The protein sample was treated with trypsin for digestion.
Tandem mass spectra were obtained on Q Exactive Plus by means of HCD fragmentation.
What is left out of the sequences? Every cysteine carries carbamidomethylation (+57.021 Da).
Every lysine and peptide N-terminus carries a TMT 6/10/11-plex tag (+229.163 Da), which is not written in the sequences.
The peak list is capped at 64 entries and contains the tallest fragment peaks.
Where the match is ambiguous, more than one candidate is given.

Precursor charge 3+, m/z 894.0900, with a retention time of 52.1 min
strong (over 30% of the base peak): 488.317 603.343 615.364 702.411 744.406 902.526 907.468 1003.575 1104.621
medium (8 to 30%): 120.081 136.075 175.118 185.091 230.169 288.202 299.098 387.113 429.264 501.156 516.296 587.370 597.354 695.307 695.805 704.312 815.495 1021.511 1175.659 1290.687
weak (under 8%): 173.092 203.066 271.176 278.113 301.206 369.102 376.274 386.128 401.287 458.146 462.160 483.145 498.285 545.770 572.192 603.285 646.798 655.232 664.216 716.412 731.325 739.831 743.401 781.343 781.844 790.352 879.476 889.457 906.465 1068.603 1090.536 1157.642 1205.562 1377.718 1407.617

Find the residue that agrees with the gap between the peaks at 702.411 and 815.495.
The separation is 113.084, consistent with leucine or isoleucine (L/I) at residue mass 113.084.

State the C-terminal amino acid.
Arginine [R].

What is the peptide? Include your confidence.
{"AQSVEYNS[+79.9663]DSDATTSLVDSLLR": 0.99}

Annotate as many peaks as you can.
[(136.08, "imm Y"), (173.09, "internal AT"), (175.12, "y(1)+"), (203.07, "internal DS"), (230.17, "tag ion"), (271.18, "y(2)-NH3+"), (278.11, "internal YN"), (288.20, "y(2)+"), (301.21, "b(1)+"), (401.29, "y(3)+"), (429.26, "b(2)+"), (488.32, "y(4)+"), (498.29, "b(3)-H2O+"), (516.30, "b(3)+"), (587.37, "a(4)+"), (597.35, "b(4)-H2O+"), (603.34, "y(5)+"), (615.36, "b(4)+"), (702.41, "y(6)+"), (716.41, "a(5)+"), (744.41, "b(5)+"), (815.50, "y(7)+"), (879.48, "a(6)+"), (889.46, "b(6)-H2O+"), (902.53, "y(8)+"), (907.47, "b(6)+"), (1003.58, "y(9)+"), (1021.51, "b(7)+"), (1090.54, "b(8)-H3PO4+"), (1104.62, "y(10)+"), (1157.64, "y(11)-H2O+"), (1175.66, "y(11)+"), (1205.56, "b(9)-H3PO4+"), (1290.69, "y(12)+"), (1377.72, "y(13)+"), (1407.62, "b(11)-H3PO4+")]